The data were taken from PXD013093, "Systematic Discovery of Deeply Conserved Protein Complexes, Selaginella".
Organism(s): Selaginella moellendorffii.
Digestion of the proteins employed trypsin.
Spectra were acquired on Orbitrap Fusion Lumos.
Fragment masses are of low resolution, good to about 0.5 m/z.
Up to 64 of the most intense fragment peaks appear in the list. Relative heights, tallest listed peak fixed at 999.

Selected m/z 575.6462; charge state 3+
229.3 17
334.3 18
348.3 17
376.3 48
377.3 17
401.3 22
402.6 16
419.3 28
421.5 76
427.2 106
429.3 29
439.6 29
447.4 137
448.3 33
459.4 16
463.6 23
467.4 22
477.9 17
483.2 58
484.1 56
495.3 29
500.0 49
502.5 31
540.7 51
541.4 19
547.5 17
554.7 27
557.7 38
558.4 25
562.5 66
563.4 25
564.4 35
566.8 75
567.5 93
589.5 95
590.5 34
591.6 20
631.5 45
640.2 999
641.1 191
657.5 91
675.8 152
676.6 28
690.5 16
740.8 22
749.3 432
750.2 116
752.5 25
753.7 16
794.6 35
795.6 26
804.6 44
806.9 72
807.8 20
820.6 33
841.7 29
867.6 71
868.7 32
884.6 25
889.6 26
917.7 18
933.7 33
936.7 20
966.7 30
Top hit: LDFAPGGLIPPHTHPR (prob. 0.99)
Modified residues: none | Chemical formula: C80H121N23O20 | Precursor error: +0.5 ppm | Matched intensity: 47% | Bond coverage: 3 of 15 | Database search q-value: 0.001 | Precursor neutral mass: 1723.917 Da
Peak assignments: {"y(12)++ or b(7)-H2O": 640.2, "y(14)++": 749.3, "y(13)++": 675.8, "b(4)": 447.4, "y(12)+++": 427.2, "b(3)": 376.3, "b(4) M+1": 448.3, "b(4)-H2O": 429.3, "b(3) M+1": 377.3}